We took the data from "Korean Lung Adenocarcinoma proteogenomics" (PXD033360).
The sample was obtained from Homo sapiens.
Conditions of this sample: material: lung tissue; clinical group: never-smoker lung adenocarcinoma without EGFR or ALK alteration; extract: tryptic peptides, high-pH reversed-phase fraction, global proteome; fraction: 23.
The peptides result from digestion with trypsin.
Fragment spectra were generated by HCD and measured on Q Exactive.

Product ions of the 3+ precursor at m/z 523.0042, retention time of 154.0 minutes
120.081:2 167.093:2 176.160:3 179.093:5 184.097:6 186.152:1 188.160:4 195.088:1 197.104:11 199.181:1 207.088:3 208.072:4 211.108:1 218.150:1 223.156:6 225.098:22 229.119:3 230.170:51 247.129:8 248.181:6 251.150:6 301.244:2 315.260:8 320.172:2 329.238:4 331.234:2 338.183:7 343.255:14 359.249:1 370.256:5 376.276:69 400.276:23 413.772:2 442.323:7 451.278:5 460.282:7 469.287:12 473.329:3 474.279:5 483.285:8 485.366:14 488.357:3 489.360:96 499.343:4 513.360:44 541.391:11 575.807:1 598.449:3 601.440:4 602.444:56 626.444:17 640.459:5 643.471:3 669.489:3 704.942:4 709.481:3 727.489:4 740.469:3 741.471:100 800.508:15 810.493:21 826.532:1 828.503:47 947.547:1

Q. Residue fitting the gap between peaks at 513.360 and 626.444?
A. Measured gap 113.084 versus residue mass 113.084: a match to leucine or isoleucine (L/I).

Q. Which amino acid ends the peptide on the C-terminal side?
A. Lysine (K).

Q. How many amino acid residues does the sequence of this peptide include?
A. Its length is 10 residues.

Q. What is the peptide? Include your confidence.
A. (tmt)-LGLLDSHLIK(tmt) (99%)

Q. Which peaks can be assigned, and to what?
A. 197.104 int SH-28, 207.088 int SH-18, 223.156 int HL-28, 225.098 int SH, 229.119 int LD, 230.170 cleaved tag, 251.150 int HL, 315.260 a1, 320.172 int SHL-18, 338.183 int SHL, 343.255 b1, 359.249 y1-17, 370.256 y4^2, 376.276 y1, 400.276 b2, 413.772 y5^2, 474.279 b7-18^2, 483.285 b7^2, 485.366 a3, 489.360 y2, 513.360 b3, 598.449 a4, 602.444 y3, 626.444 b4, 741.471 b5, 800.508 a6, 810.493 b6-18, 826.532 y5, 828.503 b6, 947.547 b7-18